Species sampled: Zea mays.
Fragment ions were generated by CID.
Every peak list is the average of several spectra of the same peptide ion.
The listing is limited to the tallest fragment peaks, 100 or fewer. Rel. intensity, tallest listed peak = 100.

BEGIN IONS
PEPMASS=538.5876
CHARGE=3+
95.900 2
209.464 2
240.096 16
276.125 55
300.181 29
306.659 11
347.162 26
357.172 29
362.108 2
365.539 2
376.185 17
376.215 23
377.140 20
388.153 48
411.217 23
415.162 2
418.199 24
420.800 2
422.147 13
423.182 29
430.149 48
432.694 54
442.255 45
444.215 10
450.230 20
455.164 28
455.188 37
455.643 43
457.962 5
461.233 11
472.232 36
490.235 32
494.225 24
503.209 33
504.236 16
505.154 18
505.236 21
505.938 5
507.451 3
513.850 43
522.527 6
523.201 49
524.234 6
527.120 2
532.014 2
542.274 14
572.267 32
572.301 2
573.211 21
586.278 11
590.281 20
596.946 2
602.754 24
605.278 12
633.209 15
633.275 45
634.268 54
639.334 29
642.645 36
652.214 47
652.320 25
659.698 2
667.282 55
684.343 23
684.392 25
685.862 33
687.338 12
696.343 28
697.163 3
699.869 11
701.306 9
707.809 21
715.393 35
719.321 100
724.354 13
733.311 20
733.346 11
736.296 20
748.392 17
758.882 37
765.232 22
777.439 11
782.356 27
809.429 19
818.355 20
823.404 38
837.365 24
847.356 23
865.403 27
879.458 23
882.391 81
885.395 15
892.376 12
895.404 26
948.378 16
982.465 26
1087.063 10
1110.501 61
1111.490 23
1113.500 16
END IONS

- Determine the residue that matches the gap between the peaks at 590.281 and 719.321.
  Here the gap is 129.040, a match for glutamate (E) with its residue mass of 129.043.

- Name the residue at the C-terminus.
  Lysine, K.

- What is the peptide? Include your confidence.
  {"DIFQEVYEEQWK": "near certain"}

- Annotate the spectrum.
  * 357.172 = int. QEV
* 376.185 = b3
* 422.147 = int. YEE
* 432.694 = y6-H2O++
* 444.215 = y3-NH3
* 504.236 = b4
* 572.267 = y4-H2O
* 573.211 = int. EEQW
* 590.281 = y4
* 605.278 = a5
* 633.275 = b5
* 701.306 = y5-H2O
* 719.321 = y5
* 882.391 = y6
* 895.404 = b7
* 1110.501 = y8
* 1111.490 = y8 M+1

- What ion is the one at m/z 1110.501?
  m/z 1110.501 is identified as y8, representing the last 8 residues (EVYEEQWK), charge 1+.

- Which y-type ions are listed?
  y4, y5, y6 and y8.